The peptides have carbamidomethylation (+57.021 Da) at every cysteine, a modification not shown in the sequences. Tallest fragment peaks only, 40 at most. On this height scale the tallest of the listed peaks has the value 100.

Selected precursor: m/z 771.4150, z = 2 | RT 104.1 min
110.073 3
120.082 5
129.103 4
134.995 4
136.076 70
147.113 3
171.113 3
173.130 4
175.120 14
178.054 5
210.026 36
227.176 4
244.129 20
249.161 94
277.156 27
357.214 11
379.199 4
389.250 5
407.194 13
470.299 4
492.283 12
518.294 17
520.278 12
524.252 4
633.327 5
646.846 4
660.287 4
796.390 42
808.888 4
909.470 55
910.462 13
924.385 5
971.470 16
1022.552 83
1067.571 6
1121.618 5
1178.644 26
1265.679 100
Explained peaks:
y11	1265.679
a2	249.161
y8	1022.552
imm Y	136.076
y7	909.470
y6	796.390
b2	277.156
y10	1178.644
SGV internal	244.129
y4	518.294
y1	175.120
a5	492.283
b5	520.278
ISGV internal	357.214
y5	633.327
y9	1121.618
y3	389.250
IL internal	227.176
Candidate peptides:
1. YISGVILYDETIR, high
Modified residues: none | Chemical formula: C71H112N16O22 | Monoisotopic mass: 1540.8137 Da | Error: +1.1 ppm | Share of listed intensity explained: 81% | Cleavages seen: 10 of 12 | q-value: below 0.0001 | Order taken from the database: Y1-I2, T11-I12

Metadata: Peptides were produced with trypsin as the protease. Spectra from Q Exactive.